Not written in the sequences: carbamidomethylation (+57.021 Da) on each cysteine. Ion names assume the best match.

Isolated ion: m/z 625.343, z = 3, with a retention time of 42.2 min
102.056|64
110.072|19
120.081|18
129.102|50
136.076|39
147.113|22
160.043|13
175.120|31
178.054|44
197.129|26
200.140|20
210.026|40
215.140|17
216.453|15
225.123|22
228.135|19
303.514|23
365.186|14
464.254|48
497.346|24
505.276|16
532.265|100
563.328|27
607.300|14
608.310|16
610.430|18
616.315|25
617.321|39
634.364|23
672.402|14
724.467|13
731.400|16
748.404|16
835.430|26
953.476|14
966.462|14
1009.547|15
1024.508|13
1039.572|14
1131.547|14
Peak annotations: 147.113 y1 +K | 365.186 y3 +M[+15.9949]A | 464.254 y4 +V | 563.328 y5 +V | 634.364 y6 +A | 748.404 y7 +N | 835.430 y8 +S | 497.346 b5 | 610.430 b6 +I | 724.467 b7 +N | 1039.572 b10 +EGE | 129.102 y1-H2O | 200.140 y2-H2O | 102.056 E immonium
Proposed sequence: KVGIVINEGESNAVVM[+15.9949]AK
Estimated confidence: 99%
Alternatives: none
PTMs: oxidation on M16; Chemical formula: C80H140N22O27S; Theoretical neutral mass: 1872.9979 Da; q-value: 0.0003; Protein match: ABC transporter substrate-binding protein (KB449_26775, A0ABT6TNZ4); Residues: 192-209; Observed mass: 1873.007 Da; Residues the ladder does not order: K1-V5, E8-E10, M16-A17

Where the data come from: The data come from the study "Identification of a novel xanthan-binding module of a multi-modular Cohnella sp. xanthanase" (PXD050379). The sample is from Cohnella sp. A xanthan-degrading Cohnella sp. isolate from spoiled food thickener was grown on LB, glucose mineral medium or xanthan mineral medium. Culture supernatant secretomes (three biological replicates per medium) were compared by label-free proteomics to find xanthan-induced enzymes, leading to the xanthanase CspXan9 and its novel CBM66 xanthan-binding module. Sample conditions: strain: 56 VKM B-36720; genome: JAZDQE000000000; material: culture supernatant (secretome); extract: in-gel tryptic digest. Enzymatic digestion was performed using trypsin. The measurements used Q Exactive HF as the mass spectrometer and HCD for fragmentation.